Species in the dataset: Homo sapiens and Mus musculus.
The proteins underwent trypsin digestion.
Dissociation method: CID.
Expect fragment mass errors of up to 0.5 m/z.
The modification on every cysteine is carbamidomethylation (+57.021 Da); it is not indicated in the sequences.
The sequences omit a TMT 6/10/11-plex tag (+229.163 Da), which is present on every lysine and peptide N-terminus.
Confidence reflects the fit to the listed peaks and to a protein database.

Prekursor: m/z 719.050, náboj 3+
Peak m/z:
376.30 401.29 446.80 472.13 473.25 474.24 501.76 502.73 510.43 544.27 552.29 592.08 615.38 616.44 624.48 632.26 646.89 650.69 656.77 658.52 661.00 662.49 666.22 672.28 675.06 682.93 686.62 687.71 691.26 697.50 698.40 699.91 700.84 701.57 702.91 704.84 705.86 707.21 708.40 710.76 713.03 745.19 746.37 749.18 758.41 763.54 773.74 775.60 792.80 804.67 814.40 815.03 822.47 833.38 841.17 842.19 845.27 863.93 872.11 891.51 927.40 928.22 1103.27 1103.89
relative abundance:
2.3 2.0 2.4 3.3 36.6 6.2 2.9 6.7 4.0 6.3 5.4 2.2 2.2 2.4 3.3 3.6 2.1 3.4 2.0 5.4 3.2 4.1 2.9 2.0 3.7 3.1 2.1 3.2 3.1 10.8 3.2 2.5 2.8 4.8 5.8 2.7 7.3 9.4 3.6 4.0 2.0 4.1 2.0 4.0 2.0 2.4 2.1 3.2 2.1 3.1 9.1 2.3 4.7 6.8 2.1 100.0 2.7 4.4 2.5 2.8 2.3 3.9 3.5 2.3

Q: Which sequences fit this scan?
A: DNM(+15.99)SVVLVCFSNAPK (99%)

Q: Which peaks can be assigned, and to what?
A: y1 at 376.30, y2 at 473.25, y3 at 544.27, b6 at 891.51, b13 2+ at 842.19, y2 iso1 at 474.24

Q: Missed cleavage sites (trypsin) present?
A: No missed sites.

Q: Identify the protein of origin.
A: Protein phosphatase 1B (Ppm1b, P36993, Mus musculus), residues 286 to 300.

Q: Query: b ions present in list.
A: b6 and b13.

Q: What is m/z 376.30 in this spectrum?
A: m/z 376.30 = y1; the last residue (K), charge 1+.